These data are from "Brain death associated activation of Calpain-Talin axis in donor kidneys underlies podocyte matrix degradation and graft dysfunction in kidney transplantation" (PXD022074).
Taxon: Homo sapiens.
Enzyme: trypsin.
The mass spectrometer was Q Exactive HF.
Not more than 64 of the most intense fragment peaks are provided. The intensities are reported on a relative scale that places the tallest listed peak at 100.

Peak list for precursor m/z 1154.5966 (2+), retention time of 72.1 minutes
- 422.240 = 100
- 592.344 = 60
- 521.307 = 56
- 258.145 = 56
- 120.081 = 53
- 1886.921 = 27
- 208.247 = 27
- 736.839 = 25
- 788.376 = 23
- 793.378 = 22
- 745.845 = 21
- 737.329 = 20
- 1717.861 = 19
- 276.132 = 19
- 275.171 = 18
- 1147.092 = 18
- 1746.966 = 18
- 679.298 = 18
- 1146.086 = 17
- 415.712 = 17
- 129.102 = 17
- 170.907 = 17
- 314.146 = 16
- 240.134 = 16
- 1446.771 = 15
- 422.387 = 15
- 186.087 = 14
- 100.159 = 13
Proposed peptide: ISSPTETERC[Carbamidomethyl]IESLIAVFQK
Est. probability: 90%
Modified residues: carbamidomethylation on C10; Monoisotopic mass: 2307.1780 Da; Precursor error: +0.3 ppm; Share of listed intensity explained: 66%; Cleavages seen: 5 of 19; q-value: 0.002; Source protein: Protein S100-A11 (S100A11, P31949); Position in protein: 4-23; Precursor neutral mass: 2307.179 Da; Residues the ladder does not order: I1-S13, Q19-K20
Peak labels:
- 422.240 = 100 (y3)
- 592.344 = 60 (y5)
- 521.307 = 56 (y4)
- 258.145 = 56 (y2-NH3)
- 120.081 = 53 (F immonium)
- 1886.921 = 27 (none)
- 208.247 = 27 (none)
- 736.839 = 25 (b13-H2O²⁺)
- 788.376 = 23 (none)
- 793.378 = 22 (b14-H2O²⁺)
- 745.845 = 21 (b13²⁺)
- 737.329 = 20 (b13-NH3²⁺)
- 1717.861 = 19 (none)
- 276.132 = 19 (int FQ)
- 275.171 = 18 (y2)
- 1147.092 = 18 (none)
- 1746.966 = 18 (none)
- 679.298 = 18 (none)
- 1146.086 = 17 (parent-NH3²⁺)
- 415.712 = 17 (none)
- 129.102 = 17 (y1-H2O)
- 170.907 = 17 (none)
- 314.146 = 16 (none)
- 240.134 = 16 (none)
- 1446.771 = 15 (y12-NH3)
- 422.387 = 15 (none)
- 186.087 = 14 (none)
- 100.159 = 13 (none)